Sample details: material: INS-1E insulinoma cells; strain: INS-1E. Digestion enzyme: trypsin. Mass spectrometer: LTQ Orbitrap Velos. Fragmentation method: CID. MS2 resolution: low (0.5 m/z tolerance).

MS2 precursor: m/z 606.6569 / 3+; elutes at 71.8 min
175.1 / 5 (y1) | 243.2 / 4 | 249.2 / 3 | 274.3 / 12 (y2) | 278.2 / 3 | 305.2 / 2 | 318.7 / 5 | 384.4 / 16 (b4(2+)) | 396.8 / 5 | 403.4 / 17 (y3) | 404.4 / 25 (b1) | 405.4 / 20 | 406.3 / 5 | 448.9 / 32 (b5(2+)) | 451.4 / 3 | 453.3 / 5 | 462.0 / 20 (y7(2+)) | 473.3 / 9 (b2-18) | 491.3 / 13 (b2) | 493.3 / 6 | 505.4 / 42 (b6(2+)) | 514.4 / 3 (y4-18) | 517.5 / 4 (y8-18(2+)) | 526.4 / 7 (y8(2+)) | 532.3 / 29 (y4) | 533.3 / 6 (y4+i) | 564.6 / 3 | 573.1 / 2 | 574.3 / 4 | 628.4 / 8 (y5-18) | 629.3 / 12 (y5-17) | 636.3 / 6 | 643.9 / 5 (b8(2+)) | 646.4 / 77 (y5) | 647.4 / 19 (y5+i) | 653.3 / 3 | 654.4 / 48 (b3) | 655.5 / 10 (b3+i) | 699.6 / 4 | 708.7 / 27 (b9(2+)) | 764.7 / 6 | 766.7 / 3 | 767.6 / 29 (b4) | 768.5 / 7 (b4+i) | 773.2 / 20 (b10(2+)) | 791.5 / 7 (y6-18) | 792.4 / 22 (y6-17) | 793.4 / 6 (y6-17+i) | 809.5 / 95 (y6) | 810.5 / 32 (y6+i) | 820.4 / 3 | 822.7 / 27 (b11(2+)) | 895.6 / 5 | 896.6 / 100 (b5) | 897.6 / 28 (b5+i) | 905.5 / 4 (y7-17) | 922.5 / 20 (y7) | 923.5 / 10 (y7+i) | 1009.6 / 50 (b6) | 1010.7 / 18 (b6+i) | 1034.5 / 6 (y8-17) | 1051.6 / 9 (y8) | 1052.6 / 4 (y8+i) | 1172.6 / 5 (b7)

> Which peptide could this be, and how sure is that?
[iTRAQ8plex]-VSYLEIYNEEVR
Match confidence: secure, 99%

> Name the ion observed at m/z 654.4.
At m/z 654.4 the ion is b3, which denotes the first 3 residues (VSY), charge 1+.